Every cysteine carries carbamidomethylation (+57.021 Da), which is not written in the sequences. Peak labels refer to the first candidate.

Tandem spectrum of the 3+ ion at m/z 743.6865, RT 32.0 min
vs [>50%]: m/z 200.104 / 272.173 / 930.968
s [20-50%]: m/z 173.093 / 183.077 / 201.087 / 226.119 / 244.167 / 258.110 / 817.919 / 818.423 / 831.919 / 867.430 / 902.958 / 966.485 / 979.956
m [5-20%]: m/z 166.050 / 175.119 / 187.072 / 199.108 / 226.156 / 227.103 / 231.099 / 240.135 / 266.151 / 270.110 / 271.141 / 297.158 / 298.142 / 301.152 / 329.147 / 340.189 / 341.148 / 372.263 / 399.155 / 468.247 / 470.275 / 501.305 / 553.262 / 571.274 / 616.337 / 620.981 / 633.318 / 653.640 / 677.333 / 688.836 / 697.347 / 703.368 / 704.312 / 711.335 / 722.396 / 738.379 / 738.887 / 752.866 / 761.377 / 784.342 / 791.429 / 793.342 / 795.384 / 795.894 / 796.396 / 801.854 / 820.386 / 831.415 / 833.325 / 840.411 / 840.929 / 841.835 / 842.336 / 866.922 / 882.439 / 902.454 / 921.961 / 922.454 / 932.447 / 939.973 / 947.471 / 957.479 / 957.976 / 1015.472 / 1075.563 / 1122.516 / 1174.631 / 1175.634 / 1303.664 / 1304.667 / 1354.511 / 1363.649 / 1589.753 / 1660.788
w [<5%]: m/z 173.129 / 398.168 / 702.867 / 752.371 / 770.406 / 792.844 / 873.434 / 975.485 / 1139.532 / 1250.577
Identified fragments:
y1+ 175.119
y2+ 272.173
y10++ 553.262
y17++ 979.956
y17+++ 653.640
y18++ 1015.472
b2+ 200.104
b3+ 271.141
b7+ 738.379
b16++ 867.430
y8-H3PO4+ 722.396
y12-H3PO4++ 633.318
y13-H3PO4++ 697.347
y14-H3PO4++ 761.377
y14-NH3++ 801.854
y15-H3PO4++ 817.919
y16-H3PO4++ 882.439
y17-H3PO4++ 930.968
y18-H3PO4++ 966.485
b2-NH3+ 183.077
int PGA 226.119
int QAP 297.158
int APE 298.142
int PEL 340.189
int PELQ 468.247
y15-H3PO4++ 13C 818.423
Assignment: AQAPELQQEEERPGAVGS[Phospho]PR (confidence 99%)
Molecular formula: C89H146N29O36P
Monoisotopic mass: 2228.0223 Da
Matched intensity: 46%
Cleavages seen: 7 of 19
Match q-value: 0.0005
Species: Mus musculus
Observed mass: 2228.038 Da
Residues the ladder does not order: A1-Q2, P4-Q7, Q8-E10, E11-V16, G17-S18

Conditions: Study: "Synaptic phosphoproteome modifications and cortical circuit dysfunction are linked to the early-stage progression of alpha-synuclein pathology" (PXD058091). Sample origin: Mus musculus. Conditions of this sample: strain: C57; material: sensorimotor cortex homogenate; treatment: monomeric alpha-synuclein (control); time: 3 months post-injection; extract: phosphopeptide enrichment (PolyMAC). Protein cleavage by trypsin. Fragmentation was carried out by HCD, with Orbitrap Fusion Lumos as the instrument.